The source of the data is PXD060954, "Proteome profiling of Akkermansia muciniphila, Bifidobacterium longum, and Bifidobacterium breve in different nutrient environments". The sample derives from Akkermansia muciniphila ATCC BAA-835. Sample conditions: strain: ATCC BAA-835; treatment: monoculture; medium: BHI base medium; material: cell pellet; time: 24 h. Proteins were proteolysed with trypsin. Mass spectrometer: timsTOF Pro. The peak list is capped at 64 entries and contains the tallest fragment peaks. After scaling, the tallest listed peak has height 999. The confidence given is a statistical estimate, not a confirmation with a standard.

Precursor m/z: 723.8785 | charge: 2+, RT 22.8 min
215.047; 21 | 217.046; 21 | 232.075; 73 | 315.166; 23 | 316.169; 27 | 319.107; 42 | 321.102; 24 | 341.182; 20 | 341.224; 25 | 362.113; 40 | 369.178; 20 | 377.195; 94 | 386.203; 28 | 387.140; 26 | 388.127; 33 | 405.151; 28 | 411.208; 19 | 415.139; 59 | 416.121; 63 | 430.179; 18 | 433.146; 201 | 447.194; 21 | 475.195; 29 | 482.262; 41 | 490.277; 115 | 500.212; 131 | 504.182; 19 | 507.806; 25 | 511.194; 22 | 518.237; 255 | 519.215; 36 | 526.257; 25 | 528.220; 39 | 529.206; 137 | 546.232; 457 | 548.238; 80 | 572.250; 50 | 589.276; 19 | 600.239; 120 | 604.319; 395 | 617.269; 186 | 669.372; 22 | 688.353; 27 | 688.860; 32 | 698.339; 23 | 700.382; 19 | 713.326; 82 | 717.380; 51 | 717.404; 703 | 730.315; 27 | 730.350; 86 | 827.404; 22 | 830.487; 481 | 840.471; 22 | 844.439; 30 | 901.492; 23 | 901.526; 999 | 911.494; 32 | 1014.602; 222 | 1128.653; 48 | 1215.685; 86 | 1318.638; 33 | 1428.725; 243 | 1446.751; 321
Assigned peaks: [(232.08, "b2"), (315.17, "int SNI"), (316.17, "int LMA"), (319.11, "b3"), (362.11, "int C[Carbamidomethyl]SN"), (377.20, "y3"), (386.20, "int SNIA"), (405.15, "a4"), (415.14, "b4-H2O"), (416.12, "b4-NH3"), (433.15, "b4"), (475.20, "int C[Carbamidomethyl]SNI"), (490.28, "y4"), (507.81, "y9++"), (518.24, "a5"), (528.22, "b5-H2O"), (529.21, "b5-NH3"), (546.23, "b5"), (589.28, "a6"), (600.24, "b6-NH3"), (604.32, "y5"), (617.27, "b6"), (688.35, "y12++"), (688.86, "y12++ isotope"), (700.38, "y6-NH3"), (713.33, "b7-NH3"), (717.40, "y6"), (730.35, "b7"), (830.49, "y7"), (901.53, "y8"), (1014.60, "y9"), (1128.65, "y10"), (1215.69, "y11"), (1446.75, "parent")]
Call: AC[Carbamidomethyl]SNIAILNLMAR 0.99
Modified residues: carbamidomethylation on C2
Theoretical neutral mass: 1445.7483 Da
Share of listed intensity explained: 83%
Cleavages seen: 10 of 12
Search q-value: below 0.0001
Protein match: Diaminopimelate decarboxylase (lysA, B2UQ22)
Residues: 61-73
Measured neutral mass: 1445.742 Da
Order not fixed by the main ion series: M11-R13